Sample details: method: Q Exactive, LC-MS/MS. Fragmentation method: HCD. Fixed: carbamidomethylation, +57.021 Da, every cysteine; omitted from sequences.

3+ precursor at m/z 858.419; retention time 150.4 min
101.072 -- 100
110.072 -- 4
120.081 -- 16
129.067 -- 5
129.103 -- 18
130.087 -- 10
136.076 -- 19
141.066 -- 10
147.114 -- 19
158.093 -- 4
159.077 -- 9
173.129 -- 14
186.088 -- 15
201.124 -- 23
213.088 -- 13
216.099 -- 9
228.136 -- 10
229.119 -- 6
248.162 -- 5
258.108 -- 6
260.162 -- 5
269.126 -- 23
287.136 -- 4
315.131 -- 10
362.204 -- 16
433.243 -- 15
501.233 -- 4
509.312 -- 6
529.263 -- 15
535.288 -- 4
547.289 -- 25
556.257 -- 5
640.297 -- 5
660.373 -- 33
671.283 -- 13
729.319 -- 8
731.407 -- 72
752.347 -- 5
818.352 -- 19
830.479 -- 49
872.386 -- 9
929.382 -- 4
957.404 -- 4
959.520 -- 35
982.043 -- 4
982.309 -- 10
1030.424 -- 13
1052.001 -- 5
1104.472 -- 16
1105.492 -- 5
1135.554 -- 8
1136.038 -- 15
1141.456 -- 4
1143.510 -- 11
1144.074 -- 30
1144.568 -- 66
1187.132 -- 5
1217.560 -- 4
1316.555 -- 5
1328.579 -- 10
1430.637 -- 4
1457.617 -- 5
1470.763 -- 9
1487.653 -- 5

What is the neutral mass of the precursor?
2572.235 Da, where the mass equals 3 times (m/z − 1.00728).

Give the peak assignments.
* 147.114 = y1 +K
* 248.162 = y2 +T
* 362.204 = y3 +N
* 433.243 = y4 +A
* 547.289 = y5 +N
* 660.373 = y6 +L
* 731.407 = y7 +A
* 830.479 = y8 +V
* 959.520 = y9 +E
* 1052.001 = y19++
* 1144.074 = y21++ +PS
* 159.077 = b2 +AS
* 287.136 = b3 +Q
* 957.404 = b9
* 1104.472 = b10 +F
* 1316.555 = b12 +PD
* 872.386 = b16++
* 129.103 = y1-H2O
* 130.087 = y1-NH3
* 535.288 = y10-H2O++
* 1135.554 = y21-NH3++
* 141.066 = b2-H2O
* 269.126 = b3-H2O
* 158.093 = int(GQ-CO)
* 186.088 = int(GQ)
* 201.124 = int(DL-CO)
* 213.088 = int(PD)
* 216.099 = int(SQ)
* 228.136 = int(LN)
* 229.119 = int(DL)
* 258.108 = int(QE)
* 315.131 = int(GQE)
* 556.257 = int(PSSFH)
* 640.297 = int(PDLGQE)
* 671.283 = int(PSSFHD)
* 101.072 = Q immonium
* 110.072 = H immonium
* 120.081 = F immonium
* 1144.568 = y21++ isotope

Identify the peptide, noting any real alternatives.
ASQPSSFHDFPDLGQEVALNANTK, 0.99

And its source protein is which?
Apolipoprotein B-100 (APOB, P04114), residues 3604 to 3627.

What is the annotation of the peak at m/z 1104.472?
That peak, m/z 1104.472, is b10: the first 10 residues (ASQPSSFHDF), charge 1+.

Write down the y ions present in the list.
y1, y2, y3, y4, y5, y6, y7, y8, y9, y19 and y21.